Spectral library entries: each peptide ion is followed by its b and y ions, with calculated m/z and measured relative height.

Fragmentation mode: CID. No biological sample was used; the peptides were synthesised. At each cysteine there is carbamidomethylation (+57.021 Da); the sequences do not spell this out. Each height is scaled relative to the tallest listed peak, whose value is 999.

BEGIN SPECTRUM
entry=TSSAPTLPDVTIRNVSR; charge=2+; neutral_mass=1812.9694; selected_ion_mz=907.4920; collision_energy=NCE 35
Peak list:
944.564:999 <y8>
734.418:541 <y13²⁺>
472.785:520 <y8²⁺>
769.936:229 <y14²⁺>
870.420:229 <b9>
1156.643:229 <y10>
813.452:208 <y15²⁺>
578.825:187 <y10²⁺>
1639.865:125 <b16>
475.262:104 <y4>
635.367:104 <y11²⁺>
658.341:104 <b7>
845.495:83 <y7>
727.386:62 <b14²⁺>
744.448:62 <y6>
856.968:62 <y16²⁺>
1339.722:62 <b13>
631.363:42 <y5>
820.436:42 <b16²⁺>
1467.828:42 <y13>
361.219:21 <y3>
685.891:21 <y12²⁺>
1059.591:21 <y9>
1370.775:21 <y12>
1453.765:21 <b14>
1552.833:21 <b15>
END SPECTRUM

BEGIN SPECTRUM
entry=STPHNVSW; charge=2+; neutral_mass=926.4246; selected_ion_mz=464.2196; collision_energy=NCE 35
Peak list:
723.342:999 <b7>
205.097:799 <y1>
739.352:799 <y6>
292.129:619 <y2>
636.310:509 <b6>
189.087:330 <b2>
370.180:320 <y6²⁺>
391.198:140 <y3>
362.175:110 <b7²⁺>
423.199:90 <b4>
420.704:50 <y7²⁺>
505.241:40 <y4>
537.242:40 <b5>
321.653:20 <y5²⁺>
642.299:20 <y5>
212.103:10 <b4²⁺>
END SPECTRUM

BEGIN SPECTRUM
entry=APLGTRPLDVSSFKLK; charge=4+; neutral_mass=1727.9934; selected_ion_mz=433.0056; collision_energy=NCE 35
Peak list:
520.975:999 <y14³⁺>
483.280:430 <y13³⁺>
553.326:384 <y15³⁺>
404.750:92 <y7²⁺>
169.097:46 <b2>
461.261:46 <b9²⁺>
535.360:46 <y4>
622.392:46 <y5>
724.417:46 <y13²⁺>
355.216:31 <y6²⁺>
388.292:31 <y3>
464.273:31 <y12³⁺>
510.795:31 <b10²⁺>
567.332:31 <y10²⁺>
709.424:31 <y6>
282.181:15 <b3>
311.700:15 <y5²⁺>
END SPECTRUM

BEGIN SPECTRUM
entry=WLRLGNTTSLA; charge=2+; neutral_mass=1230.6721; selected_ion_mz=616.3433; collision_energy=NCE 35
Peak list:
571.819:999 <b10²⁺>
1029.548:313 <b9>
942.516:253 <b8>
932.516:239 <y9>
456.272:194 <b3>
515.277:194 <b9²⁺>
740.420:119 <b6>
776.415:119 <y8>
841.468:119 <b7>
569.356:104 <b4>
203.139:60 <y2>
492.266:60 <y5>
626.377:60 <b5>
290.171:45 <y3>
300.171:45 <b2>
391.219:45 <y4>
471.761:30 <b8²⁺>
523.304:30 <y10²⁺>
663.331:30 <y7>
606.309:15 <y6>
END SPECTRUM

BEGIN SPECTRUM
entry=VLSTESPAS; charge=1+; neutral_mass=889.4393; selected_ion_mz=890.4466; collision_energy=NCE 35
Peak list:
617.314:999 <b6>
785.404:911 <b8>
678.294:841 <y7>
361.172:561 <y4>
274.140:263 <y3>
530.282:263 <b5>
591.262:175 <y6>
714.367:123 <b7>
300.192:105 <b3>
490.214:88 <y5>
401.239:18 <b4>
791.378:18 <y8>
END SPECTRUM

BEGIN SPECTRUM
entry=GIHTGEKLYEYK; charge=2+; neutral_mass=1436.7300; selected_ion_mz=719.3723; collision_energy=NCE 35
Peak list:
634.320:999 <y10²⁺>
1128.568:645 <b10>
1130.573:553 <y9>
1029.525:461 <y8>
310.176:430 <y2>
646.320:200 <b11²⁺>
602.282:169 <y4>
843.461:154 <y6>
999.526:154 <b9>
1291.632:154 <b11>
308.172:138 <b3>
595.283:123 <b6>
409.219:108 <b4>
836.462:77 <b8>
972.504:77 <y7>
439.219:61 <y3>
690.862:61 <y11²⁺>
564.788:46 <b10²⁺>
565.790:46 <y9²⁺>
466.241:31 <b5>
1267.632:31 <y10>
422.234:15 <y6²⁺>
723.378:15 <b7>
END SPECTRUM

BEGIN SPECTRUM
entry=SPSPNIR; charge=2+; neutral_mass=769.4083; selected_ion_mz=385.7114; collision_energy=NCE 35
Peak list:
293.669:999 <y5²⁺>
586.331:989 <y5>
185.092:829 <b2>
499.299:829 <y4>
342.195:639 <y6²⁺>
272.124:190 <b3>
250.153:150 <y4²⁺>
369.177:140 <b4>
288.203:130 <y2>
175.119:100 <y1>
402.246:100 <y3>
683.383:50 <y6>
596.304:40 <b6>
483.220:20 <b5>
END SPECTRUM

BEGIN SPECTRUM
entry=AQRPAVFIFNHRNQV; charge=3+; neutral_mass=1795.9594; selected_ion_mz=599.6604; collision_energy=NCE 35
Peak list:
587.809:999 <y9²⁺>
770.431:885 <b7>
767.391:727 <y6>
883.515:681 <b8>
572.817:659 <b10²⁺>
516.289:613 <y4>
653.348:545 <y5>
914.459:545 <y7>
442.261:477 <b8²⁺>
623.362:454 <b6>
776.418:409 <b13²⁺>
384.199:386 <y6²⁺>
457.733:363 <y7²⁺>
514.275:363 <y8²⁺>
719.397:363 <b12²⁺>
385.719:341 <b7²⁺>
721.389:341 <y12²⁺>
799.439:295 <y13²⁺>
840.448:295 <b14²⁺>
515.795:272 <b9²⁺>
327.178:250 <y5²⁺>
641.346:250 <b11²⁺>
356.204:182 <b3>
524.294:182 <b5>
453.257:114 <b4>
1030.583:114 <b9>
312.185:91 <b6²⁺>
1144.626:91 <b10>
637.344:68 <y10²⁺>
672.862:68 <y11²⁺>
1027.543:68 <y8>
200.103:45 <b2>
227.132:45 <b4²⁺>
246.145:45 <y2>
360.188:45 <y3>
262.651:23 <b5²⁺>
END SPECTRUM

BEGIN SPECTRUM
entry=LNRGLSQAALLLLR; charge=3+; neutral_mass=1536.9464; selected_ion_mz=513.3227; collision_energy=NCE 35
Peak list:
627.455:999 <y5>
401.287:969 <y3>
456.257:899 <b9²⁺>
625.883:559 <b12²⁺>
569.341:549 <b11²⁺>
698.492:480 <y6>
288.203:460 <y2>
420.738:380 <b8²⁺>
769.432:320 <b7>
682.425:200 <b13²⁺>
385.268:190 <y7²⁺>
911.506:170 <b9>
175.119:140 <y1>
314.231:110 <y5²⁺>
554.341:90 <b5>
655.917:70 <y12²⁺>
449.298:60 <y8²⁺>
641.373:60 <b6>
840.469:60 <b8>
384.235:50 <b3>
492.814:50 <y9²⁺>
1024.590:50 <b10>
349.750:40 <y6²⁺>
441.257:40 <b4>
712.938:40 <y13²⁺>
228.134:30 <b2>
257.689:20 <y4²⁺>
321.190:10 <b6²⁺>
897.588:10 <y8>
END SPECTRUM

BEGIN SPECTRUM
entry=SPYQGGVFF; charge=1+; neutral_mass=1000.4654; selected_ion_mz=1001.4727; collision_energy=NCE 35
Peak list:
689.325:999 <b7>
836.394:909 <b8>
654.325:340 <y6>
476.214:190 <b4>
817.388:190 <y7>
590.257:70 <b6>
533.235:60 <b5>
313.155:50 <y2>
412.223:50 <y3>
914.441:40 <y8>
348.155:20 <b3>
526.266:20 <y5>
END SPECTRUM